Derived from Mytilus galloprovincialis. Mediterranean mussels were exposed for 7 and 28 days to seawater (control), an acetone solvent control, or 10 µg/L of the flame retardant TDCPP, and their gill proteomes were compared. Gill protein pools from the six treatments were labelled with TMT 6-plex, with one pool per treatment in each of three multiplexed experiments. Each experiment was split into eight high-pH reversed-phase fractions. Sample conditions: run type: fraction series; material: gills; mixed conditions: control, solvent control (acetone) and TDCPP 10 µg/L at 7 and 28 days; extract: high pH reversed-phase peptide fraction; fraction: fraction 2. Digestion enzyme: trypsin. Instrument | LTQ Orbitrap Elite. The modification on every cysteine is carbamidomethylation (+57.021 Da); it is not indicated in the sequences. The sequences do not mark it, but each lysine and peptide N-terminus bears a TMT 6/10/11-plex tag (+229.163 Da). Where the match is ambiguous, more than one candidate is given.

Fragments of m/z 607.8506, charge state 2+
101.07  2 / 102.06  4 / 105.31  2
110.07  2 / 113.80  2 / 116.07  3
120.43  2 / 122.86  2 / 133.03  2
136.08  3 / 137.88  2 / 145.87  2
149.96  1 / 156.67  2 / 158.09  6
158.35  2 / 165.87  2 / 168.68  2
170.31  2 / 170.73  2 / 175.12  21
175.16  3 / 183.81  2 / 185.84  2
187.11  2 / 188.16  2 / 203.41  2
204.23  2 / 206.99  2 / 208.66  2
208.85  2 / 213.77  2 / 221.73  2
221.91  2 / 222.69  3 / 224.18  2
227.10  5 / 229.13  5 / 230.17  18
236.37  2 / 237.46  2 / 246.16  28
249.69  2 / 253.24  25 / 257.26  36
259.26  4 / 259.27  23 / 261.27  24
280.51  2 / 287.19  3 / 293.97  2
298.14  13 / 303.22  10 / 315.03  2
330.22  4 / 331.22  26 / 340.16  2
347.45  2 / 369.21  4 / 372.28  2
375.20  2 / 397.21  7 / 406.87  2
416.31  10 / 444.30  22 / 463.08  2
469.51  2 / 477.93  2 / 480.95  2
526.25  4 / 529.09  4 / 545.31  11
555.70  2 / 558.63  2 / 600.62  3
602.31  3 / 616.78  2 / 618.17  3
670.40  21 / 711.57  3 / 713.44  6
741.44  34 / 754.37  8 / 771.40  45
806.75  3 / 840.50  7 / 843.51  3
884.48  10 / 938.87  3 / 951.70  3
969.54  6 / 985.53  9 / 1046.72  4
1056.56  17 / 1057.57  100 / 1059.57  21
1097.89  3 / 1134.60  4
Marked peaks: Imm-E = 102.06, y1-NH3 = 158.09, y1 = 175.12, y2-NH3 = 229.13, tag ion = 230.17, y2 = 246.16, PEA internal = 298.14, a1 = 303.22, b1 = 331.22, y3 = 375.20, PEAV internal = 397.21, a2 = 416.31, b2 = 444.30, PEAVE internal = 526.25, y5 = 545.31, b4 = 670.40, a5 = 713.44, b5 = 741.44, y7-NH3 = 754.37, y7 = 771.40, b6 = 840.50, y8 = 884.48, b7 = 969.54
Call: TIPEAVEAR
Confidence: 99%
Formula: C50[13C]4H92N13[15N]O17
Error: -0.2 ppm
Backbone bonds with an ion: 7 of 8
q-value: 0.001
Protein: Collagen, type VI, alpha (MGAL_10B022863, A0A8B6H779)
Taxon: Mytilus galloprovincialis